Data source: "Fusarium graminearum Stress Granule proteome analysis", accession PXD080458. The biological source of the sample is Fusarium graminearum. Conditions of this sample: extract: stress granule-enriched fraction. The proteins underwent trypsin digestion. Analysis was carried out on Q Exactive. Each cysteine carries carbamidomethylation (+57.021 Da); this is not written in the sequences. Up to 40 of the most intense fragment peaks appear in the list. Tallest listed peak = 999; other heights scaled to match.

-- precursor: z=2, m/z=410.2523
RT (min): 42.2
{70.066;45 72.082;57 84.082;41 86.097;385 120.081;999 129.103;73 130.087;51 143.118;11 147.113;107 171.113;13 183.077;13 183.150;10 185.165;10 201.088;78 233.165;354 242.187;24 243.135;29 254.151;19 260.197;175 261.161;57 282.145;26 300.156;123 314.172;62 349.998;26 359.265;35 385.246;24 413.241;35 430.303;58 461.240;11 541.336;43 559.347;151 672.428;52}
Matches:
1. FLEAVLK [very high]
Calculated monoisotopic mass: 818.4902 Da | Precursor mass error: -0.2 ppm | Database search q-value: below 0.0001 | Protein: Pre-rRNA-processing protein (FUG_LOCUS527, A0A2H3G8J1) | Observed mass: 818.490 Da | Stretches of unproven order: none
Interpreted peaks: y1+ (147.113) | y2+ (260.197) | y3+ (359.265) | y4+ (430.303) | y5+ (559.347) | y6+ (672.428) | b2+ (261.161) | b4+ (461.240) | y1-H2O+ (129.103) | y1-NH3+ (130.087) | y2-H2O+ (242.187) | y5-H2O+ (541.336) | a2+ (233.165) | internal AV-CO (143.118) | internal AV (171.113) | internal EA-H2O (183.077) | internal EA (201.088) | internal LE (243.135) | internal EAV-H2O (282.145) | internal EAV (300.156) | internal LEA (314.172) | internal LEAV (413.241) | Imm-V (72.082) | Imm-K-NH3 (84.082) | Imm-L/I (86.097) | Imm-F (120.081)